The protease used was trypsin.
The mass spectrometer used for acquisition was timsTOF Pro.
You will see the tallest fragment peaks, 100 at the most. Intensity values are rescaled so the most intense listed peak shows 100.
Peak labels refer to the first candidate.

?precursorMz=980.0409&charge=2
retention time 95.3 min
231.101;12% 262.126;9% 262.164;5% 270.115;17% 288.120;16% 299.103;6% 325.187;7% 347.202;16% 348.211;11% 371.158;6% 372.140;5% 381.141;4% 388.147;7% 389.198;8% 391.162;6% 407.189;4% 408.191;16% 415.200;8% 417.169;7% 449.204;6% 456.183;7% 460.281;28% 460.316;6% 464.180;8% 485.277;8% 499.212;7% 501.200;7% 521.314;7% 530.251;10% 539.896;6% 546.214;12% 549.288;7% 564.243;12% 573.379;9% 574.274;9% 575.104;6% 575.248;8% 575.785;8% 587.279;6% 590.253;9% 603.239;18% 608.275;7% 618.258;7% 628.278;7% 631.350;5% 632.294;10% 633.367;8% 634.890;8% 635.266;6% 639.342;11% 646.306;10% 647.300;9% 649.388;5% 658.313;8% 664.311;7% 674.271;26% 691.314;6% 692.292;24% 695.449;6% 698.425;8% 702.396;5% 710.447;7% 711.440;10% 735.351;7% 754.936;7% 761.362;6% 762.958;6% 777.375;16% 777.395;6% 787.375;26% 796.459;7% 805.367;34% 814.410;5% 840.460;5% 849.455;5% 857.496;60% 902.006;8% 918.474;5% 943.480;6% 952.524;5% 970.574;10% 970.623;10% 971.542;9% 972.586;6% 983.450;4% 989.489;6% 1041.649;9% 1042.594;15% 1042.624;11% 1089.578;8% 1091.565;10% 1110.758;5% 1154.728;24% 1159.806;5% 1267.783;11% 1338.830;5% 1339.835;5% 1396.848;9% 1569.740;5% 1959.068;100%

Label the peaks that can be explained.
{"347.202": "y3 +ATR", "460.281": "y4 +L", "573.379": "y5 +L", "857.496": "y7 +FH", "970.574": "y8 +L", "521.314": "y9++ +A", "1267.783": "y11 +II", "1338.830": "y12 +A", "698.425": "y13++ +G", "762.958": "y14++ +E", "288.120": "b3 +GTE", "692.292": "b7", "805.367": "b8 +I", "918.474": "b9 +I", "989.489": "b10 +A", "840.460": "y7-NH3", "417.169": "b4-H2O", "546.214": "b5-H2O", "603.239": "b6-H2O", "674.271": "b7-H2O", "787.375": "b8-H2O", "777.375": "a8", "971.542": "p-NH3++", "1959.068": "p", "1339.835": "y12 isotope"}

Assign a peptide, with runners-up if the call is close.
* GTEFEGAIIALFHLLATR (very high, 99%)

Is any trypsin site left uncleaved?
No, none.

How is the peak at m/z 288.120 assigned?
m/z 288.120 is due to b3, that is, the first 3 residues (GTE), charge 1+.

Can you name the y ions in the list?
y3, y4, y5, y7, y8, y9, y11, y12, y13 and y14.